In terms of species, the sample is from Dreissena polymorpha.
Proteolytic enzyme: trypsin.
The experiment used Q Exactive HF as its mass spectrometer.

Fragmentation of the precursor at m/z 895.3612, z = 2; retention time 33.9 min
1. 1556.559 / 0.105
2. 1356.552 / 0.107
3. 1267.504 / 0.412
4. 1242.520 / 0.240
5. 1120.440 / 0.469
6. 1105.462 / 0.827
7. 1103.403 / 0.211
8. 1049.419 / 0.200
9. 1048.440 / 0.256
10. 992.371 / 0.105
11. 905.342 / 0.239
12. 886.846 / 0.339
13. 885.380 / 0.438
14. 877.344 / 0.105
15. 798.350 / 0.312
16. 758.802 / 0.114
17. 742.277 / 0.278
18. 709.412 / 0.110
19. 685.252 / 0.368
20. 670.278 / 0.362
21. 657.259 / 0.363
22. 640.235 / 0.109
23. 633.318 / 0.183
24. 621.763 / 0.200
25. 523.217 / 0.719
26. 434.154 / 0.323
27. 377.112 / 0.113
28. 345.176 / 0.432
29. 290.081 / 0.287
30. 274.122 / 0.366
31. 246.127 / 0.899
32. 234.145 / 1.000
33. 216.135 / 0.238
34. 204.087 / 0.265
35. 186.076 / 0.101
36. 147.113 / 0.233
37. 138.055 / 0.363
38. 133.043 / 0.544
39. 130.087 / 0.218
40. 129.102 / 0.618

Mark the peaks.
y1-H2O	129.10
y1-NH3	130.09
a1	133.04
y1	147.11
y2-H2O	216.14
y2	234.15
a2	246.13
b2	274.12
int(C[Carbamidomethyl]E)	290.08
y3-H2O	345.18
int(C[Carbamidomethyl]ES)	377.11
b3	434.15
y4	523.22
y11²⁺	621.76
a5	657.26
y5	670.28
b5	685.25
b6	742.28
y13²⁺	758.80
y7	798.35
a7	877.34
y8	885.38
p-NH3²⁺	886.85
b7	905.34
b8	992.37
y9	1048.44
b10-NH3	1103.40
y10	1105.46
b10	1120.44
y11	1242.52
b11	1267.50
y12	1356.55
b13	1556.56

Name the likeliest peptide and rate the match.
C[Carbamidomethyl]LC[Carbamidomethyl]NHGYSGAFC[Carbamidomethyl]ESK
Confidence: 99%
Next best: nothing close

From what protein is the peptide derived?
Sushi, von Willebrand factor type A, EGF and pentraxin domain-containing protein 1 (DPMN_082738, A0A9D3Y9T2), residues 3644 to 3658.

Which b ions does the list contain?
b2, b3, b5, b6, b7, b8, b10, b11 and b13.

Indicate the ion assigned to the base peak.
m/z 234.145, ion y2, the last 2 residues (SK), charge 1+.

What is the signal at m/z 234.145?
The peak at m/z 234.145 comes from y2, that is, the last 2 residues (SK), charge 1+.